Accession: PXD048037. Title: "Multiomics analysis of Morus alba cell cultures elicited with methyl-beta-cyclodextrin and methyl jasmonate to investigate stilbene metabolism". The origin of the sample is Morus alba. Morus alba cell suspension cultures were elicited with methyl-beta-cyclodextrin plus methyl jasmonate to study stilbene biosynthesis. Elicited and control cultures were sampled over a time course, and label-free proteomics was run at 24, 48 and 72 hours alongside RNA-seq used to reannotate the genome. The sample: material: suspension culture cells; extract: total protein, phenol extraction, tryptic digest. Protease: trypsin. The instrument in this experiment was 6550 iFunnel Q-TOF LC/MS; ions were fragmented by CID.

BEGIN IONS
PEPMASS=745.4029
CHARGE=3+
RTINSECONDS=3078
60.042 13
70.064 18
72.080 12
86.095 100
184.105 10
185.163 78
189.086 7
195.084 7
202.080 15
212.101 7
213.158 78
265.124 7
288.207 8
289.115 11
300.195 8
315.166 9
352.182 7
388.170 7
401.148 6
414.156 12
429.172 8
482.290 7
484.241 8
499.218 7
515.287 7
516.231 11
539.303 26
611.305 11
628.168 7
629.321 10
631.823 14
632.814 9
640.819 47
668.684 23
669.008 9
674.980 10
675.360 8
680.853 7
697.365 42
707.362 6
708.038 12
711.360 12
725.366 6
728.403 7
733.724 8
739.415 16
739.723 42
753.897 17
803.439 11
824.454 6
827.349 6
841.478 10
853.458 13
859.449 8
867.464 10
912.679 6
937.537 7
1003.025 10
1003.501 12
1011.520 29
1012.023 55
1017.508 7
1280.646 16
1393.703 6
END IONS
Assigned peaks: y2 at 288.207, y4 at 482.290, y5 at 539.303, y7 at 739.415, y8 at 853.458, y12 at 1280.646, y12++ at 640.819, y13 at 1393.703, y13++ at 697.365, y14++ at 753.897, y15++ at 803.439, y16++ at 867.464, y19++ at 1011.520, b2 at 213.158, b3 at 300.195, b6 at 629.321, b7 at 728.403, b8 at 841.478, y12-H2O++ at 631.823, y19-NH3++ at 1003.025, b5-NH3 at 484.241, b6-H2O at 611.305, b7-NH3 at 711.360, b8-NH3 at 824.454, b9-NH3 at 937.537, a2 at 185.163, parent-NH3+++ at 739.723, int SN at 202.080, int PN at 212.101, int SNS at 289.115, int SQV at 315.166, P immonium at 70.064, V immonium at 72.080, L/I immonium at 86.095, y19++ iso1 at 1012.023
Assignment: LVSNSQVILPNSENTVGGHLR
Confidence: 0.99
Elemental formula: C95H160N30O32; Monoisotopic mass: 2233.1815 Da; Precursor mass error: +2.4 ppm; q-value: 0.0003; Neutral mass: 2233.187 Da